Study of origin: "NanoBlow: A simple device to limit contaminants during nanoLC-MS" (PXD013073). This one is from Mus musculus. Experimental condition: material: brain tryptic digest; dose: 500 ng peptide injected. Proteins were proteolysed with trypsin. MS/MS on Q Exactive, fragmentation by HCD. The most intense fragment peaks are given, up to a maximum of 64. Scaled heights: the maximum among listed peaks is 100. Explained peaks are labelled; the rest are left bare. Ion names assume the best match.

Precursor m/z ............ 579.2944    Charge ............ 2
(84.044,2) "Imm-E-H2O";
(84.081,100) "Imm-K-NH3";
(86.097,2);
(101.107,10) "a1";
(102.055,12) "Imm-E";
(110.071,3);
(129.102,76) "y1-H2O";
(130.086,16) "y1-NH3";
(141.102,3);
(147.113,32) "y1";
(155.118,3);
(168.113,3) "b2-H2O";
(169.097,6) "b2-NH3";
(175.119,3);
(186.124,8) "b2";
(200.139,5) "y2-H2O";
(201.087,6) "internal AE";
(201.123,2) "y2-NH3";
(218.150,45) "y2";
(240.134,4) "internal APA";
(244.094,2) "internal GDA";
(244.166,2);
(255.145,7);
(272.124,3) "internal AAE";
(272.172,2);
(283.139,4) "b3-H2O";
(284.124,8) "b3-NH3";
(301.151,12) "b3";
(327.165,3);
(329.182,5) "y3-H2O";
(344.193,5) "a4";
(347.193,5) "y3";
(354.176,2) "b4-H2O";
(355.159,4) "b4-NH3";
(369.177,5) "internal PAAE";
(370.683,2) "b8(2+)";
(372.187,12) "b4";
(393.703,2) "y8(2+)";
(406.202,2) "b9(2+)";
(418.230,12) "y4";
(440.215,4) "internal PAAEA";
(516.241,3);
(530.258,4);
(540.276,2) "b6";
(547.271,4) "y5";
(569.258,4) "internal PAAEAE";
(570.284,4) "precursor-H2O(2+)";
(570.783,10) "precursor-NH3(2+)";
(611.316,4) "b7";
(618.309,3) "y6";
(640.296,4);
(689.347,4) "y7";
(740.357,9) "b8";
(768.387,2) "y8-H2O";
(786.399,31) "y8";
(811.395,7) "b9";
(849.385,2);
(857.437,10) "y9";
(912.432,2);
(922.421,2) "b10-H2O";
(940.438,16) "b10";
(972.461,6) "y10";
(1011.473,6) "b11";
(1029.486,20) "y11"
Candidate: KGDAPAAEAEAK
Confidence: very high
Calculated monoisotopic mass: 1156.5724 Da
Precursor mass error: +1.6 ppm
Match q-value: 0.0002
Protein: Neuromodulin (Gap43, P06837)
Position in protein: 56-67
Species: Mus musculus
Neutral mass: 1156.574 Da
Order not fixed by the main ion series: none